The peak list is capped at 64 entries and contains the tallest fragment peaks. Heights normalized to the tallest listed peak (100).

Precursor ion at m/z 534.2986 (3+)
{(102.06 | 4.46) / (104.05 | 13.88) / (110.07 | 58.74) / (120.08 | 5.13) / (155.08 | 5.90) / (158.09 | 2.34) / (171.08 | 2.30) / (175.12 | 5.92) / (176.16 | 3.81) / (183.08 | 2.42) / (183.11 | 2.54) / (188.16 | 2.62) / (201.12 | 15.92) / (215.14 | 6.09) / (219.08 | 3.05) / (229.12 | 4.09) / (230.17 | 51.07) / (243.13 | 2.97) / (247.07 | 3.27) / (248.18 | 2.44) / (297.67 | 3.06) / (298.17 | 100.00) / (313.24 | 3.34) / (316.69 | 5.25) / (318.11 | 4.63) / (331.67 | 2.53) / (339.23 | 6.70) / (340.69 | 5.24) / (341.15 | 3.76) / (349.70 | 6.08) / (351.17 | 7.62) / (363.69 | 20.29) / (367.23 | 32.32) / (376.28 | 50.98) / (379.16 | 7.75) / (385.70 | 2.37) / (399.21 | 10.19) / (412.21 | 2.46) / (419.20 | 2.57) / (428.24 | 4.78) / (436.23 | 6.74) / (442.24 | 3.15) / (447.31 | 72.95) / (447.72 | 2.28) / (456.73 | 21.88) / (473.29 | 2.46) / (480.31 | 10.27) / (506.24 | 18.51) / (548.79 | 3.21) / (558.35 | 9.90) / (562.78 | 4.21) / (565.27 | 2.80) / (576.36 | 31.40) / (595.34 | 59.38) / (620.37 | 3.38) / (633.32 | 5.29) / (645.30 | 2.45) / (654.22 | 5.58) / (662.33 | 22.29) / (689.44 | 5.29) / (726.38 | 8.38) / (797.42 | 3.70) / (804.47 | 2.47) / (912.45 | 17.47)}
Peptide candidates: {"[TMT6plex]-HLDMADLEAK[TMT6plex]": "very high, 99%"}
Modifications: a TMT 6/10/11-plex tag on the N-terminus and a TMT 6/10/11-plex tag on K10 | Formula: C64[13C]8H119N15[15N]2O21S | Calculated monoisotopic mass: 1599.8696 Da | Mass error: +2.7 ppm | Share of listed intensity explained: 79% | Bond coverage: 9 of 9 | Protein: 2-amino-3-ketobutyrate coenzyme A ligase, mitochondrial (Gcat, O88986) | Protein positions: 175-184 | Organism: Mus musculus | Precursor neutral mass: 1599.874 Da | Residues whose order the peaks leave open: none
Assigned peaks:
ion	m/z
imm E	102.06
imm M	104.05
imm H	110.07
internal LD-CO	201.12
internal LE-CO	215.14
internal DM-CO	219.08
internal LD	229.12
intact tag	230.17
internal LE	243.13
internal DM	247.07
b3^2+	298.17
internal DMA	318.11
a1	339.23
b4^2+	363.69
b1	367.23
y1	376.28
b5^2+	399.21
y2	447.31
b6-H2O^2+	447.72
b6^2+	456.73
b2	480.31
y3-H2O	558.35
y3	576.36
b3	595.34
y4	689.44
b4	726.38
b5	797.42
y5	804.47
b6	912.45

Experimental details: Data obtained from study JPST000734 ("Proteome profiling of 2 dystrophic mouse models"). Species: Mus musculus. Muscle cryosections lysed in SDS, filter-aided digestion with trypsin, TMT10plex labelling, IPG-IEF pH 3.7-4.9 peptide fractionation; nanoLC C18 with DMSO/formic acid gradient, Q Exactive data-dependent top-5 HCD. Experimental condition: strain: C57BL/6 background; material: tibialis anterior muscle; health: mixed: healthy and Duchenne muscular dystrophy models; time: 16 weeks of age; multiplexed genotypes: wild type, mdx, mdx52 (3 mice each); fraction: IEF fraction 55. The protein sample was treated with trypsin for digestion. Acquired on Q Exactive with HCD.